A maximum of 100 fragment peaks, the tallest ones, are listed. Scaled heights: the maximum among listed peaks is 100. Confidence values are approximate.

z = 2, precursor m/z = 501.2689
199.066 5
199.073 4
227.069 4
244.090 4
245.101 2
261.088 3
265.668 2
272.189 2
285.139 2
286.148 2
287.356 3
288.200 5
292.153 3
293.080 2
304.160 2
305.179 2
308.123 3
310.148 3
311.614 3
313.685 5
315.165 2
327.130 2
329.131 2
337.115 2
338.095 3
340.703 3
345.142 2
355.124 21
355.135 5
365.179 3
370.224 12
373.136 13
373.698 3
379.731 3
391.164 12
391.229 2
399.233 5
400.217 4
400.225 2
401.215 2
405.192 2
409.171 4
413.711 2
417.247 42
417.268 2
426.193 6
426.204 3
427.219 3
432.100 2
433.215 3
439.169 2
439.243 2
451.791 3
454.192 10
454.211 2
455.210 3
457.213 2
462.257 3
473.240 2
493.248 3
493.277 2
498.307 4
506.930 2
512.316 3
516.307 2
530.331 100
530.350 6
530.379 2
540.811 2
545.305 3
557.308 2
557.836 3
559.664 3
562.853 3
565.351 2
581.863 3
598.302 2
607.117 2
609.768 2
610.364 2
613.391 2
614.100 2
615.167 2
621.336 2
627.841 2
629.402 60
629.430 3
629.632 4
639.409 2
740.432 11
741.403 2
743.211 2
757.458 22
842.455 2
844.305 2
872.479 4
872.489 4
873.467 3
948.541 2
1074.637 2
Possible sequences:
1) EDQVLERL (prob. 99%)
Formula: C42H72N12O16; Precursor mass error: +4.3 ppm; Share of listed intensity explained: 59%; Backbone bonds with an ion: 6 of 7; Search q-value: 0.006; From protein: Nestin (Nes, Q6P5H2); Observed mass: 1000.523 Da
Ions assigned: b2-H2O 227.069, y4++ 265.668, y2 288.200, a3 345.142, b3-H2O 355.124, y6-H2O++ 370.224, b3 373.136, y3-H2O 399.233, y3-NH3 400.217, y3 417.247, b4-H2O 454.192, internal VLER 498.307, y4-H2O 512.316, y4 530.331, y5 629.402, y6-NH3 740.432, y6 757.458, y7 872.479

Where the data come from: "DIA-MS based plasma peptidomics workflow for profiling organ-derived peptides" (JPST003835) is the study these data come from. Organism(s): Mus musculus. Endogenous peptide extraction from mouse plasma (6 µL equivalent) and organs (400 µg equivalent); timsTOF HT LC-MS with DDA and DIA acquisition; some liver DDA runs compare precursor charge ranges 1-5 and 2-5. Experimental condition: material: plasma; extract: endogenous peptide extract. No protease step here; the peptides were measured undigested. Measured on timsTOF HT.